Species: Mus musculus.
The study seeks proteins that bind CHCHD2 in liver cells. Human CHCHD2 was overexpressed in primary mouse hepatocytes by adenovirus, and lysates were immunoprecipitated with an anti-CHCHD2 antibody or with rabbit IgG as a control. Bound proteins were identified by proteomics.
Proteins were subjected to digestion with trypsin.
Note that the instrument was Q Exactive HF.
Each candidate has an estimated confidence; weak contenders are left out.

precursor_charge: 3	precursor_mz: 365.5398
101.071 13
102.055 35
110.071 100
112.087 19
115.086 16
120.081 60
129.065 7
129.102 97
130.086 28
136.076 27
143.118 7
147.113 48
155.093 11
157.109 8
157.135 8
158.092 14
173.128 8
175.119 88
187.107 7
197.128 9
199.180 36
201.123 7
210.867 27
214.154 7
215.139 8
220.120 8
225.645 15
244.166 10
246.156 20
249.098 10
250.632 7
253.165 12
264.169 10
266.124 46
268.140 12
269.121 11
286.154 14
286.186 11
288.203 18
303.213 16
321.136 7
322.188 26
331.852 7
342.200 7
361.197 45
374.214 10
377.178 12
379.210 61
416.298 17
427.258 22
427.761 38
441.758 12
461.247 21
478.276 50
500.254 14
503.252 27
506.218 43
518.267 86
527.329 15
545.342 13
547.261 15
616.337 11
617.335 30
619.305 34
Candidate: HQLVVGSQAR (99%)
Chemical formula: C46H79N17O14
Precursor error: -1.5 ppm
Intensity explained: 39%
Cleavages seen: 8 of 9
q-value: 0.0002
Protein match: Urocanate hydratase (Uroc1, Q8VC12)
Species: Mus musculus
Neutral mass: 1093.598 Da
Stretches of unproven order: H1-Q2
What each peak is:
101.071 13 "imm. Q"
102.055 35 "?"
110.071 100 "imm. H"
112.087 19 "imm. R-17"
115.086 16 "?"
120.081 60 "?"
129.065 7 "?"
129.102 97 "?"
130.086 28 "?"
136.076 27 "?"
143.118 7 "?"
147.113 48 "?"
155.093 11 "?"
157.109 8 "y1-18"
157.135 8 "?"
158.092 14 "y1-17"
173.128 8 "?"
175.119 88 "y1"
187.107 7 "?"
197.128 9 "?"
199.180 36 "?"
201.123 7 "?"
210.867 27 "?"
214.154 7 "?"
215.139 8 "?"
220.120 8 "?"
225.645 15 "?"
244.166 10 "?"
246.156 20 "y2"
249.098 10 "b2-17"
250.632 7 "y5-18^2"
253.165 12 "?"
264.169 10 "?"
266.124 46 "b2"
268.140 12 "?"
269.121 11 "?"
286.154 14 "?"
286.186 11 "?"
288.203 18 "?"
303.213 16 "?"
321.136 7 "?"
322.188 26 "?"
331.852 7 "?"
342.200 7 "?"
361.197 45 "?"
374.214 10 "y3"
377.178 12 "?"
379.210 61 "b3"
416.298 17 "?"
427.258 22 "?"
427.761 38 "?"
441.758 12 "?"
461.247 21 "y4"
478.276 50 "b4"
500.254 14 "y5-18"
503.252 27 "?"
506.218 43 "?"
518.267 86 "y5"
527.329 15 "?"
545.342 13 "?"
547.261 15 "?"
616.337 11 "?"
617.335 30 "y6"
619.305 34 "?"